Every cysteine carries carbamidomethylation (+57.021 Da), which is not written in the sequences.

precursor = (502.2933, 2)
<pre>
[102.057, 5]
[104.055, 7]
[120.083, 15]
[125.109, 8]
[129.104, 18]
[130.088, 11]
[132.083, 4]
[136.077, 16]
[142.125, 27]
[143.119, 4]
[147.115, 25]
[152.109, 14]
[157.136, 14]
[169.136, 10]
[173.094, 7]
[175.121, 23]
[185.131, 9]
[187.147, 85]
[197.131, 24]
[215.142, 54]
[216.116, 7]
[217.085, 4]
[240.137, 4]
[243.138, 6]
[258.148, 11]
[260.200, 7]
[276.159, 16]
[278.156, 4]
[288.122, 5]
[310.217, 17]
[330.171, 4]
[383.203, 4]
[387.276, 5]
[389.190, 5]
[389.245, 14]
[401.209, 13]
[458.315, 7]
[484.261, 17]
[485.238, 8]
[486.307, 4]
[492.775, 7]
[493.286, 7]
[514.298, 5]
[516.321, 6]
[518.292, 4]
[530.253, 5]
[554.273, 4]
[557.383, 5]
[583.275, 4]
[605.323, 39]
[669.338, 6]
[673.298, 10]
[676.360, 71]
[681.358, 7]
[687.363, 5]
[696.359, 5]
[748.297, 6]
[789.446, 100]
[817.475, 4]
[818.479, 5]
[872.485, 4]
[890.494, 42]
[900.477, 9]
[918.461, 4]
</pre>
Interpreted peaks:
147.12	y1
276.16	y2
389.25	y3
518.29	y4
605.32	y5
676.36	y6
789.45	y7
890.49	y8
215.14	b2
129.10	y1-H2O
130.09	y1-NH3
258.15	y2-H2O
330.17	y6-NH3^2+
872.49	y8-H2O
197.13	b2-H2O
310.22	b3-H2O
187.15	a2
493.29	precursor-H2O^2+
157.14	int. LA-CO
185.13	int. LA
217.09	int. SE
243.14	int. EI
288.12	int. ASE
401.21	int. LASE
102.06	E immonium
Possible sequences: {"LTLASEIEK": "99%"}
Modifications: none; Precursor mass error: +12.3 ppm; Matched intensity: 67%; Cleavages seen: 8 of 8; Protein: Pyridoxal phosphate homeostasis protein (RAK27_15930, A0AAW9K5Z9); Position in protein: 102-110; Species: Carnobacterium maltaromaticum; Observed mass: 1002.572 Da

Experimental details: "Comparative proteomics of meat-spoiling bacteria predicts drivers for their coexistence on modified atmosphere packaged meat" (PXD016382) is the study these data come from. Experimental condition: material: bacterial cells; medium: meat simulation medium; time: exponential growth phase. Proteins were subjected to digestion with trypsin. The peptide ions were fragmented by HCD; the mass spectrometer was Q Exactive HF-X.